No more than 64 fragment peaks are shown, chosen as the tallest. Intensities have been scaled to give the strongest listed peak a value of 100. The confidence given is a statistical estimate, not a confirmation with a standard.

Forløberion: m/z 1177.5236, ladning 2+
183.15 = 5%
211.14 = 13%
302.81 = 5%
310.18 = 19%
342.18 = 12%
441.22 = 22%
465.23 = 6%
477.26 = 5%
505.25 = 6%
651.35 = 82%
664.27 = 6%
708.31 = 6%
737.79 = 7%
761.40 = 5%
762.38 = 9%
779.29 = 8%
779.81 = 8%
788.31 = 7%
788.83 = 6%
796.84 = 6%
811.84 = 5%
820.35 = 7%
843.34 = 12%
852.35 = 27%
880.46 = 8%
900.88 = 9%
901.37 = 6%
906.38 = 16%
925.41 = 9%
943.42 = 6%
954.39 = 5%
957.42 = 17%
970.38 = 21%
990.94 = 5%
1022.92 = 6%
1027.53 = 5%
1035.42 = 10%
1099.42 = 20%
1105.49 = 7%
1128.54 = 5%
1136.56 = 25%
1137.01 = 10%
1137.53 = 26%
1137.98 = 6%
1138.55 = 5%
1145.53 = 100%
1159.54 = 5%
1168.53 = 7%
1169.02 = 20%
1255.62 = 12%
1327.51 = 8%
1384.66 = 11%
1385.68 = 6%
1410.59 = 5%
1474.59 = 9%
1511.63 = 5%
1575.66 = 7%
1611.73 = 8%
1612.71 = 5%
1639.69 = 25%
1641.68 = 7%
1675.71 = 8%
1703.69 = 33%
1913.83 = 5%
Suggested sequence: RNGHNEM[Oxidation]DEPMFTQPLMYK
How sure: 0.99
Could also be: n/a
Modifications: oxidation on M7
Monoisotopic mass: 2353.0290 Da
Precursor mass error: +1.6 ppm
Bonds covered: 11 of 18
Taxon: Mus musculus
Observed mass: 2353.033 Da
Residues whose order the peaks leave open: R1-H4, N5-E6, M7-D8, P10-M11, Y18-K19
Peaks accounted for:
ion	m/z
y2	310.18
y3	441.22
y5	651.35
y7	880.46
y8	1027.53
y10	1255.62
y11	1384.66
b4	465.23
b6	708.31
b8	970.38
b9	1099.42
b11	1327.51
b11++	664.27
b12	1474.59
b12++	737.79
b13	1575.66
b13++	788.31
b14	1703.69
b14++	852.35
b15++	900.88
b16	1913.83
b16++	957.42
b17++	1022.92
y6-NH3	762.38
b8-CH4SO	906.38
b9-CH4SO	1035.42
b12-CH4SO	1410.59
b13-CH4SO	1511.63
b13-NH3++	779.81
b14-CH4SO	1639.69
b14-H2O++	843.34
a14	1675.71
precursor-CH4SO++	1145.53
precursor-H2O++	1168.53
precursor-NH3++	1169.02
internal-PL-CO	183.15
internal-PL	211.14
internal-PLM	342.18

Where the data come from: Biological source: Mus musculus. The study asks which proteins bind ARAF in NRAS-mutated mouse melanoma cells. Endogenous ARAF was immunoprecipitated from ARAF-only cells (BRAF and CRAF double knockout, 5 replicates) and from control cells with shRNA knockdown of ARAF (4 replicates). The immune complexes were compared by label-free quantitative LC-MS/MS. Sample details: strain: NRAS-mutated mouse melanoma cells; material: cultured melanoma cells; medium: HAM F-12 with 10% fetal bovine serum; extract: anti-ARAF immunoprecipitation, on-bead tryptic digest. The peptides come from proteins digested with trypsin. Setup: Q Exactive HF-X, HCD.